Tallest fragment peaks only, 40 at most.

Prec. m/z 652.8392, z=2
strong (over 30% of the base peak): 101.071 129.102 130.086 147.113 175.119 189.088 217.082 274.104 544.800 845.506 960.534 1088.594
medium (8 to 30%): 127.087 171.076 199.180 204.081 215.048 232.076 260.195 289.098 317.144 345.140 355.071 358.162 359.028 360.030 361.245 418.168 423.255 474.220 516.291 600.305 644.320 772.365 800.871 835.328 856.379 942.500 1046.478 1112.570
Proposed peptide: SEGADGGKLETIK
How sure: secure, 99%
Modifications: none; Chemical formula: C54H93N15O22; Error: +1.4 ppm; Cleavages seen: 7 of 12; From protein: ABC transporter domain-containing protein (CAUS1442_LOCUS6980, A0A7R9WTB6); Position in protein: 250-262; Organism: Craspedostauros australis; Observed mass: 1303.664 Da; Residues whose order the peaks leave open: S1-E2, G6-E10
Peaks accounted for:
129.102 y1-H2O
130.086 y1-NH3
147.113 y1
189.088 a2
217.082 b2
260.195 y2
274.104 b3
317.144 a4
345.140 b4
361.245 y3
423.255 y8 2+
516.291 y10 2+
544.800 y11 2+
644.320 parent-NH3 2+
845.506 y8
960.534 y9
1088.594 y11

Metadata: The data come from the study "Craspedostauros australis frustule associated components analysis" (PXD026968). The sample was taken from Craspedostauros australis. Proteomic characterization of frustule associated components (FACs) from the fouling diatom Craspedostauros australis, to identify the polypeptide (caFAP1) that forms the cell wall coating. Anion-exchange purified FACs were analysed as gel bands, and the whole urea/DTT cell wall extract was analysed in gel pieces. Urea/DTT frustule extract or anion-exchange purified FACs run on 6% SDS-PAGE, bands or gel pieces excised, in-gel trypsin digest; nanoLC C18 (30 or 90 min gradient) on Q Exactive HF, DDA. Experimental condition: material: frustule (cell wall) extract. The peptides result from digestion with trypsin. These spectra were measured on Q Exactive HF.